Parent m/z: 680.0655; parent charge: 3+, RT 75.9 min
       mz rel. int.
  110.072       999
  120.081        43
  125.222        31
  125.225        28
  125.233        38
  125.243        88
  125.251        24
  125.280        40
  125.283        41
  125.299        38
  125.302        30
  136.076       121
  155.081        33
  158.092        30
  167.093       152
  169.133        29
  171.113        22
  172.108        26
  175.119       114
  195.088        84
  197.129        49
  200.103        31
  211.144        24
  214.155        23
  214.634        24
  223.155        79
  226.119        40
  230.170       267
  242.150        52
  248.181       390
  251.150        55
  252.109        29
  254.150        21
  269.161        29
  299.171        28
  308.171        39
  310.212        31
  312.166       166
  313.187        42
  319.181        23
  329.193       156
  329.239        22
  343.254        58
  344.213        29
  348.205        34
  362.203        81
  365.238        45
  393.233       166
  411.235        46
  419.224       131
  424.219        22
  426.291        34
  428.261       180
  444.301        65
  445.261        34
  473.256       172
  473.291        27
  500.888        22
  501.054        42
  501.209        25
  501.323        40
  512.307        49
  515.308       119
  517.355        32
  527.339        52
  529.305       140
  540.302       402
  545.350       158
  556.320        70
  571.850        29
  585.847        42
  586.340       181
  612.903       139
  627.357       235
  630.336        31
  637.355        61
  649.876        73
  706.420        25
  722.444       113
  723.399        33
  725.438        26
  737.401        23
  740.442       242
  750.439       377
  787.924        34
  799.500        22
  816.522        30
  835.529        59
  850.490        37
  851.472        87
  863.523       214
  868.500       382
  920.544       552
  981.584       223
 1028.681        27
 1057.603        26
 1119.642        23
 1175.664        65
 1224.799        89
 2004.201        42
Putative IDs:
#1 [TMT6plex]-YFPLIGHIQIAQVPGR (prob. 99%)
PTMs: a TMT 6/10/11-plex tag on the N-terminus; Formula: C94[13C]4H153N24[15N]O22; Theoretical neutral mass: 2037.1727 Da; Precursor error: +1.0 ppm; Bonds covered: 14 of 15; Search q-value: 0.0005; Protein match: Putative hydroxypyruvate isomerase (hyi, A0A8C4Z875); Precursor neutral mass: 2037.175 Da; Residues the ladder does not order: P14-G15
Marked peaks:
175.12: y1 +R
329.19: y3 +PG
428.26: y4 +V
214.63: y4²⁺
556.32: y5 +Q
627.36: y6 +A
740.44: y7 +I
868.50: y8 +Q
981.58: y9 +I
1175.66: y11 +GH
393.23: b1 +[TMT6plex]-Y
540.30: b2 +F
637.36: b3 +P
750.44: b4 +L
863.52: b5 +I
920.54: b6 +G
1057.60: b7 +H
529.31: b7²⁺
585.85: b8²⁺ +I
649.88: b9²⁺ +Q
706.42: b10²⁺ +I
158.09: y1-NH3
312.17: y3-NH3
411.24: y4-NH3
851.47: y8-NH3
365.24: a1
512.31: a2
722.44: a4
835.53: a5
155.08: internal PG
167.09: internal GH-CO
169.13: internal VP-CO
171.11: internal IG
172.11: internal AQ-CO
195.09: internal GH
197.13: internal VP
200.10: internal AQ
211.14: internal PL
214.16: internal IQ-CO
223.16: internal HI-CO
242.15: internal IQ
251.15: internal HI
254.15: internal VPG
299.17: internal AQV
308.17: internal IGH
313.19: internal QIA
110.07: Imm-H
120.08: Imm-F
136.08: Imm-Y
230.17: cleaved tag

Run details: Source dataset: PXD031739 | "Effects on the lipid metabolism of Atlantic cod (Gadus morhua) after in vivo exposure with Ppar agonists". Sample species: Gadus morhua. Conditions of this sample: material: liver. Proteins were subjected to digestion with trypsin. How were the spectra acquired? On Q Exactive, using HCD.